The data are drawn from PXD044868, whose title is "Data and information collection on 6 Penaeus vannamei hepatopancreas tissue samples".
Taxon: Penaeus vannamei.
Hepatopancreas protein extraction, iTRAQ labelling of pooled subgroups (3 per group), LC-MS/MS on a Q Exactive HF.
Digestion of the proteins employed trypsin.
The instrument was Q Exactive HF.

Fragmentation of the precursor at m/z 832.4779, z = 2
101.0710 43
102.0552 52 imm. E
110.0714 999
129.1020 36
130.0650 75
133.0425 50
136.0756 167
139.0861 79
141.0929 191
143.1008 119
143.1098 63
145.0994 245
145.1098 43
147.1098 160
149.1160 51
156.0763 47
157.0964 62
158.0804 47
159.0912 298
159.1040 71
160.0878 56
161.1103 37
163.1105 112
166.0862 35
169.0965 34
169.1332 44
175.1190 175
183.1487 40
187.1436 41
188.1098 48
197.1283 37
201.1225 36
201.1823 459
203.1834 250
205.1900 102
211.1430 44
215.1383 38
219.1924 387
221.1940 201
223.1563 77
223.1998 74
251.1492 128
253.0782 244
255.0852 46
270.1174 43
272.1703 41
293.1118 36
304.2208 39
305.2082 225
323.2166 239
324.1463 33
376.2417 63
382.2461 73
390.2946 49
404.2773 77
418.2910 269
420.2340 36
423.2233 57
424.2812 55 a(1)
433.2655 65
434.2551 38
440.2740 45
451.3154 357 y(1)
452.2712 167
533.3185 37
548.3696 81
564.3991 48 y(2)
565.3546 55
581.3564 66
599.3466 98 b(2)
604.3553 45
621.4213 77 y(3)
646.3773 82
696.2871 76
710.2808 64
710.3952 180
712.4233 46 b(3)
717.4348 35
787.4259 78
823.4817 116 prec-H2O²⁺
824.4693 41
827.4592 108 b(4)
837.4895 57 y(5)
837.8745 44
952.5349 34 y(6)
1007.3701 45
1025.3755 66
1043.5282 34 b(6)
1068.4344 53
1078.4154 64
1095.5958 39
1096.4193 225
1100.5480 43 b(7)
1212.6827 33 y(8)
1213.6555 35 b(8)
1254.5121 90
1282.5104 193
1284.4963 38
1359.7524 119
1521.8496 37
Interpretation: [+304.2054]-FFLDSEGIK[+304.2054]
Reliability: likely
Measured neutral mass: 1662.941 Da